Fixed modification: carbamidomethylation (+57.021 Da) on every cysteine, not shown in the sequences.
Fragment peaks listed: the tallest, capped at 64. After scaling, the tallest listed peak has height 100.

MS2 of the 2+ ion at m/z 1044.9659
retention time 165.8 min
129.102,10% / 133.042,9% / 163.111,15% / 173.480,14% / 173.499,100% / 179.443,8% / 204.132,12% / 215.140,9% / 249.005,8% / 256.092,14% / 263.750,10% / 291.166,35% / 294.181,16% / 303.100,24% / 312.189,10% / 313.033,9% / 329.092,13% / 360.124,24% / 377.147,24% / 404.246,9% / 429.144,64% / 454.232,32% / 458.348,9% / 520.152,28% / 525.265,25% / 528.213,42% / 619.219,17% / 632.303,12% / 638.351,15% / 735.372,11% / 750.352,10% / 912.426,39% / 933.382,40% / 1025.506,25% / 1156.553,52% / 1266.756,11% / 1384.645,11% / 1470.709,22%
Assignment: [Acetyl]-MEGCVSNIMICNLAYSGK - very strong, 99%
Theoretical neutral mass: 2087.9148 Da | Precursor error: +1.2 ppm | Intensity explained: 50% | Bonds covered: 12 of 17 | Protein match: 26S proteasome non-ATPase regulatory subunit 10 (Psmd10, Q9Z2X2) | Protein positions: 1-18 | Precursor neutral mass: 2087.917 Da
What each peak is:
129.102,10% [y1-H2O] / 133.042,9% [imm. C(cam)] / 163.111,15% [unknown] / 173.480,14% [unknown] / 173.499,100% [unknown] / 179.443,8% [unknown] / 204.132,12% [y2] / 215.140,9% [unknown] / 249.005,8% [unknown] / 256.092,14% [unknown] / 263.750,10% [unknown] / 291.166,35% [y3] / 294.181,16% [unknown] / 303.100,24% [b2] / 312.189,10% [unknown] / 313.033,9% [unknown] / 329.092,13% [unknown] / 360.124,24% [b3] / 377.147,24% [unknown] / 404.246,9% [unknown] / 429.144,64% [unknown] / 454.232,32% [y4] / 458.348,9% [unknown] / 520.152,28% [b4] / 525.265,25% [y5] / 528.213,42% [unknown] / 619.219,17% [b5] / 632.303,12% [unknown] / 638.351,15% [y6] / 735.372,11% [y7-NH3] / 750.352,10% [unknown] / 912.426,39% [y8] / 933.382,40% [b8] / 1025.506,25% [y9] / 1156.553,52% [y10] / 1266.756,11% [unknown] / 1384.645,11% [unknown] / 1470.709,22% [y13]

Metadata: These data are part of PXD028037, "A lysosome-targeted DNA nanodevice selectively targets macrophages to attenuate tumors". The sample is from Mus musculus. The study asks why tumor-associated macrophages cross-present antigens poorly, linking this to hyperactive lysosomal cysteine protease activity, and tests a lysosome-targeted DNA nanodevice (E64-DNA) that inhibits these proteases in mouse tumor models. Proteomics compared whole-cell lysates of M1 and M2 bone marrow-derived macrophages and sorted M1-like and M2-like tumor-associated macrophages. Protease for the digest: trypsin. The mass spectrometer used was Orbitrap Fusion Lumos, with HCD as the fragmentation method.